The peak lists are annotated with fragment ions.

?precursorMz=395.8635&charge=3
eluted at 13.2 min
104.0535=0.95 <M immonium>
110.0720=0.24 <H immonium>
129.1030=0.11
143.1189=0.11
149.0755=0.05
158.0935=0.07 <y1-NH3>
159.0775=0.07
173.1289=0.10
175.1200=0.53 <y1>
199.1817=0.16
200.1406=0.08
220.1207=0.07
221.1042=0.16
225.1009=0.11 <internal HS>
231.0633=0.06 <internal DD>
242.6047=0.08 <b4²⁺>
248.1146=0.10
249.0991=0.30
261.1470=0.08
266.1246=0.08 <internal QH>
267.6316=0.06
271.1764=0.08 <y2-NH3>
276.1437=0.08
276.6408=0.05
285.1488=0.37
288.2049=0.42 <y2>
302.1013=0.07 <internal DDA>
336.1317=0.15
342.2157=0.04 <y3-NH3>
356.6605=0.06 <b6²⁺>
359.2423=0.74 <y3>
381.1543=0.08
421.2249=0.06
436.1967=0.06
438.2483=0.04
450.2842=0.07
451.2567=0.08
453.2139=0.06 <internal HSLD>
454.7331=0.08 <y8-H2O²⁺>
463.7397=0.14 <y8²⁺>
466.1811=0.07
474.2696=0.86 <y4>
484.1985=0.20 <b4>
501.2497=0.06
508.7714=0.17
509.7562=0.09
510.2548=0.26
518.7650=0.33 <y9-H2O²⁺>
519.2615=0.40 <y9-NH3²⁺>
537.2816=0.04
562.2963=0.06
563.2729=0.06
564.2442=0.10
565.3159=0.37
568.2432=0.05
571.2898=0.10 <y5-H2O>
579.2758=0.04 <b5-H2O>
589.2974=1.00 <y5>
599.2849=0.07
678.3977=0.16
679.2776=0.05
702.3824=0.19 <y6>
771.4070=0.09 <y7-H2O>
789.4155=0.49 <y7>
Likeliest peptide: MQHSLDDAIR (0.99)
Explained intensity: 65%
Bonds covered: 8 of 9
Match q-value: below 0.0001
From protein: L-glutamate gamma-semialdehyde dehydrogenase (C3Y92_01280, A0A4V0YQD7)
Residues: 1-10
Observed mass: 1184.569 Da
Order not fixed by the main ion series: M1-Q2

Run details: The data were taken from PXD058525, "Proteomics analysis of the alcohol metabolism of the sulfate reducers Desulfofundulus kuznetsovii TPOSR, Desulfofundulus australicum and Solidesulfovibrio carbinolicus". Sample details: material: cells; genotype: wild type; treatment: electron donor: ethanol; dose: 20 mM; medium: sulfate basal medium with cobalt and vitamin B12; time: mid-exponential phase. The protein sample was treated with trypsin for digestion. Mass spectrometer: Orbitrap Exploris 480. Fragmentation method: HCD.